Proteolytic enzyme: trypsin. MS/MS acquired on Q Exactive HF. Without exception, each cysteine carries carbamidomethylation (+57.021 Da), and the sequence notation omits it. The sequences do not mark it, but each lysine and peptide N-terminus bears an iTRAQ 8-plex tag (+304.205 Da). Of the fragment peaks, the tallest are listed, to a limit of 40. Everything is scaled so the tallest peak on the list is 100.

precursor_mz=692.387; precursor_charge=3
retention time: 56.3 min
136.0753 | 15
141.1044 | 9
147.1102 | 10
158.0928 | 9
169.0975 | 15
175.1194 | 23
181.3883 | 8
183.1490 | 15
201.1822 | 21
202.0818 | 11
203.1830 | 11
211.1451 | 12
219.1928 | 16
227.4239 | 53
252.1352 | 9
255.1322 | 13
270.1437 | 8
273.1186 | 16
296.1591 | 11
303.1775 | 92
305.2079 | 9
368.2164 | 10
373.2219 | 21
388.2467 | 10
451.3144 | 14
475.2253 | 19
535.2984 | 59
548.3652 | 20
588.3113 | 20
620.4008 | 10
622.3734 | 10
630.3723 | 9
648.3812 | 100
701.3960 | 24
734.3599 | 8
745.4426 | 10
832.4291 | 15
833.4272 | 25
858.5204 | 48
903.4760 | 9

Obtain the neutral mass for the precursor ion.
2074.139 Da, the result of (m/z minus 1.00728) times 3.

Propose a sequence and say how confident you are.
{"TELPIISNAMLIGDQR": "99%"}

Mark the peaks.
[(648.3812, "b3"), (303.1775, "y2"), (535.2984, "b2"), (858.5204, "b5"), (701.3960, "y6"), (175.1194, "y1"), (588.3113, "y5"), (475.2253, "y4"), (273.1186, "SNA internal"), (832.4291, "y7"), (183.1490, "LP-CO internal"), (211.1451, "LP internal"), (202.0818, "SN internal"), (745.4426, "b4"), (620.4008, "a3"), (903.4760, "y8"), (630.3723, "b3-H2O"), (158.0928, "y1-NH3")]

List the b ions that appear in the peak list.
b2, b3, b4 and b5.

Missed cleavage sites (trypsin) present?
It has none.